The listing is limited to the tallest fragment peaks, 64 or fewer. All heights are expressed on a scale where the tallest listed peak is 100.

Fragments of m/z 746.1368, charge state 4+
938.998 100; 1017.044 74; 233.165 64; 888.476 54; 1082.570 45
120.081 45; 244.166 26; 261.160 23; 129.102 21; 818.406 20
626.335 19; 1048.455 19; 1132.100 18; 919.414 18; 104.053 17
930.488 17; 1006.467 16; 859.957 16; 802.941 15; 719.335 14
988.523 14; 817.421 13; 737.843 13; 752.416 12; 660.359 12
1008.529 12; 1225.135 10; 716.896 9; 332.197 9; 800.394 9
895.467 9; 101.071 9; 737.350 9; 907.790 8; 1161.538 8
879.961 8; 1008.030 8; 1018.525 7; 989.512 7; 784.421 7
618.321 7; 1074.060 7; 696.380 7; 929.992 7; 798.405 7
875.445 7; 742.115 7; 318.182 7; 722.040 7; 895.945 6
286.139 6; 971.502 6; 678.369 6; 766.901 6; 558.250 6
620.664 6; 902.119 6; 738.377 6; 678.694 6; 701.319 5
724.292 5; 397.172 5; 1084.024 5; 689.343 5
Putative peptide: FLGSQGEVMGVTGNTAIHLREPGEKEPK
Reliability: 0.99
Next best: none
Calculated mass: 2980.5077 Da
Mass error: +3.5 ppm
Cleavages seen: 16 of 27
Source protein: Peptidase M42 family protein (Amuc_0537, B2UP05)
Location: 106-133
Observed mass: 2980.518 Da
Order taken from the database: F1-L2, S4-Q5, G6-E7, H18-E21, P22-E26, P27-K28
Marked peaks:
imm. Q 101.071
imm. M 104.053
imm. F 120.081
y1-H2O 129.102
a2 233.165
y2 244.166
b2 261.160
internal GEV 286.139
b3 318.182
y17+++ 626.335
y11++ 660.359
y19+++ 678.369
b7-H2O 701.319
y12++ 716.896
b7 719.335
y20+++ 722.040
y13++ 752.416
y7 784.421
b8-H2O 800.394
y14++ 802.941
b8 818.406
y15++ 859.957
y16-NH3++ 879.961
y16++ 888.476
y26+++ 907.790
y17-H2O++ 929.992
y17-NH3++ 930.488
y17++ 938.998
y18++ 988.523
b10 1006.467
y19-H2O++ 1008.030
y19-NH3++ 1008.529
y19++ 1017.044
y20-NH3++ 1074.060
y20++ 1082.570
y21++ 1132.100
y23++ 1225.135

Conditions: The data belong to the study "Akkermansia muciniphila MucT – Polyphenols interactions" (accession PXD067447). The sample derives from Akkermansia muciniphila ATCC BAA-835. Experimental condition: strain: MucT (ATCC BAA-835); material: cells; medium: basal medium; treatment: vehicle control; time: 21 h. The enzyme used for digestion was trypsin. Spectra were acquired by HCD fragmentation; the instrument was Orbitrap Exploris 480.